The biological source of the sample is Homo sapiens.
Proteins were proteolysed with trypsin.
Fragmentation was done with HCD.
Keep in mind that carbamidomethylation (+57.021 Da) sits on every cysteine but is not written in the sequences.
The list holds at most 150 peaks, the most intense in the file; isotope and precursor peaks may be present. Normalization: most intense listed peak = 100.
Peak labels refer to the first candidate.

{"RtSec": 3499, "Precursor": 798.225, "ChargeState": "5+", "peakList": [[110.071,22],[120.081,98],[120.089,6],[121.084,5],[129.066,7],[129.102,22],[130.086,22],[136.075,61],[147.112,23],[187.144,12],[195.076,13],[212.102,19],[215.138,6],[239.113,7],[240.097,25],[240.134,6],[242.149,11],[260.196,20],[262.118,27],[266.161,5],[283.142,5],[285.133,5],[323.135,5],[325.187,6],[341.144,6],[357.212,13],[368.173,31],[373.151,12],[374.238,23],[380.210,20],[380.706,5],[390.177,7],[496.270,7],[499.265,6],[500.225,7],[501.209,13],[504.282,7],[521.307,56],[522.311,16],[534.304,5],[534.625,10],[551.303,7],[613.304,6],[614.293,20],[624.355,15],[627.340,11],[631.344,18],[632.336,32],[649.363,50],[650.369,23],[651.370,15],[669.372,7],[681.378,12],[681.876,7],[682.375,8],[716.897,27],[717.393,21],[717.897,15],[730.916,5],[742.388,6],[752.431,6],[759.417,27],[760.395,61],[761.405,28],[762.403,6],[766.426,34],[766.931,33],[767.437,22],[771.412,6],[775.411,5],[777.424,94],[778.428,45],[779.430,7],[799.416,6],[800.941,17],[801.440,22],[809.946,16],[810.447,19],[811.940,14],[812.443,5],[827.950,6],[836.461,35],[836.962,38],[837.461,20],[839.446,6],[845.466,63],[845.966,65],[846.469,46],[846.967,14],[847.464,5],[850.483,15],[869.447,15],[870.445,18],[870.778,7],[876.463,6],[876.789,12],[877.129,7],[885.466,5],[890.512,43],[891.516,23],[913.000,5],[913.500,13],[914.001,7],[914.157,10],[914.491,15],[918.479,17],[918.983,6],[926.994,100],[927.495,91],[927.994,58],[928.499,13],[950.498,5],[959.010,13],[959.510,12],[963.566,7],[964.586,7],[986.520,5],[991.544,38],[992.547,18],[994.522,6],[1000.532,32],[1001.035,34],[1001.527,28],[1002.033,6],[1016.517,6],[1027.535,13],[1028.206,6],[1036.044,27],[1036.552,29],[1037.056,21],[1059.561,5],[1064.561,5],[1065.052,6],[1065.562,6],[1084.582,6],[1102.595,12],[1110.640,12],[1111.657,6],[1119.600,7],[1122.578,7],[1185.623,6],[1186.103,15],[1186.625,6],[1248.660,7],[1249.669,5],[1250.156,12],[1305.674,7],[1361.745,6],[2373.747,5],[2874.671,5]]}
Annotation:
y1 +K 147.112
y2 +I 260.196
y3 +N 374.238
y4 +F 521.307
y5 +Q 649.363
y5++ 325.187
y6 +Q 777.424
y7 +L 890.512
y8 +T 991.544
y9 +Q 1119.600
y10 +E 1248.660
y16++ 959.010
y17++ +A 994.522
b3 +VMH 368.173
b4 +K 496.270
b7 +QLL 850.483
b8 +L 963.566
b9 +F 1110.640
b10++ +H 624.355
b11 +N 1361.745
b11++ 681.378
b12++ +A 716.897
b13++ +V 766.426
b14++ +S 809.946
b15++ +A 845.466
b16++ +Y 926.994
b17++ +F 1000.532
b18++ +A 1036.044
b19++ +G 1064.561
b21++ +NQ 1185.623
y1-H2O 129.102
y1-NH3 130.086
y3-NH3 357.212
y4-NH3 504.282
y5-NH3 632.336
y6-NH3 760.395
y6-NH3++ 380.706
y9-NH3 1102.595
y9-H2O++ 551.303
y16-NH3++ 950.498
y18-NH3++ 1059.561
b14-H2O++ 800.941
b14-NH3++ 801.440
b15-H2O++ 836.461
b16-NH3++ 918.479
b18-NH3++ 1027.535
AG internal 129.066
TL-CO internal 187.144
TL internal 215.138
QL internal 242.149
FN internal 262.118
HK internal 266.161
FH internal 285.133
QFN internal 390.177
immonium H 110.071
immonium F 120.081
immonium Y 136.075
immonium F isotope 121.084
y4 isotope 522.311
y5 isotope 650.369
y5 2nd isotope 651.370
b11++ isotope 681.876
b11++ 2nd isotope 682.375
b12++ isotope 717.393
b12++ 2nd isotope 717.897
b13++ isotope 766.931
b13++ 2nd isotope 767.437
y6 isotope 778.428
y6 2nd isotope 779.430
b14++ isotope 810.447
b15-H2O++ isotope 836.962
b15-H2O++ 2nd isotope 837.461
b15++ isotope 845.966
b15++ 2nd isotope 846.469
b15++ 3rd isotope 846.967
y7 isotope 891.516
b16-NH3++ isotope 918.983
b16++ isotope 927.495
b16++ 2nd isotope 927.994
b16++ 3rd isotope 928.499
y16++ isotope 959.510
y8 isotope 992.547
b17++ isotope 1001.035
b18++ isotope 1036.552
b18++ 2nd isotope 1037.056
y10 isotope 1249.669
Proposed peptide: VMHKQLLLFHNAVSAYFAGNQKQLEQTLQQFNIK - firm, 99%
Modified residues: none
Molecular formula: C182H284N50O49S
Theoretical neutral mass: 3986.0989 Da
Backbone bonds with an ion: 26 of 33
Source protein: Arfaptin-2 (ARFIP2, P53365)
Order not shown by the fragments: V1-H3, Q5-L7, N20-Q21, K22-L24